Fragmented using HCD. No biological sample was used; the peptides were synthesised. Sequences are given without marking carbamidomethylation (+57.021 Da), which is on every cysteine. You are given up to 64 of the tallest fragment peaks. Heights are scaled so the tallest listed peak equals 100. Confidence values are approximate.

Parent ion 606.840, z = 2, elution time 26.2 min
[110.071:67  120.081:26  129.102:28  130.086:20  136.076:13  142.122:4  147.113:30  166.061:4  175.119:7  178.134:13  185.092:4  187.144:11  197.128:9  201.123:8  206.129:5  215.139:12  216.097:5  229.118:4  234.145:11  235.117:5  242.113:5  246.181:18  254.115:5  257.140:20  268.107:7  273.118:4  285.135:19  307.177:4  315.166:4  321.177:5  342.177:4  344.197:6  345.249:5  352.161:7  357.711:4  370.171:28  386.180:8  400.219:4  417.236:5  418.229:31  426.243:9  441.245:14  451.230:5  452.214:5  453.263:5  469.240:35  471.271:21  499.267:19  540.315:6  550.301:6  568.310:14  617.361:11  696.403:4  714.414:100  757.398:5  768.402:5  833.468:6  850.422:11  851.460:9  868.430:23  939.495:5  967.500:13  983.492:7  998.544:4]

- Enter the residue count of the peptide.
  Residue count: 11.

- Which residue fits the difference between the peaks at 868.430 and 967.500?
  The distance between the peaks is 99.070, which fits the residue mass of valine (V), 99.068.

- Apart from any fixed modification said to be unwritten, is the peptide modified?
  Modifications to report: none.

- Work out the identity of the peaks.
  imm. H = 110.071 | imm. F = 120.081 | y1-H2O+ = 129.102 | y1-NH3+ = 130.086 | y1+ = 147.113 | a2+ = 187.144 | b2-H2O+ = 197.128 | b2+ = 215.139 | int(SQ) = 216.097 | int(HP) = 235.117 | int(PGS) = 242.113 | y2+ = 246.181 | int(FH-CO) = 257.140 | int(GSQ) = 273.118 | int(FH) = 285.135 | int(SQV) = 315.166 | b3-H2O+ = 344.197 | y3+ = 345.249 | y7++ = 357.711 | int(PGSQ) = 370.171 | int(TFH) = 386.180 | y8-H2O++ = 417.236 | y8++ = 426.243 | int(PGSQV) = 469.240 | a4+ = 471.271 | b4+ = 499.267 | y10++ = 550.301 | int(PGSQVV) = 568.310 | y6+ = 617.361 | y7-H2O+ = 696.403 | y7+ = 714.414 | y8-H2O+ = 833.468 | b8-H2O+ = 850.422 | b8+ = 868.430 | b9+ = 967.500 | y9+ = 998.544

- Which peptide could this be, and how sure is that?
  1) LTFHPGSQVVK (99%)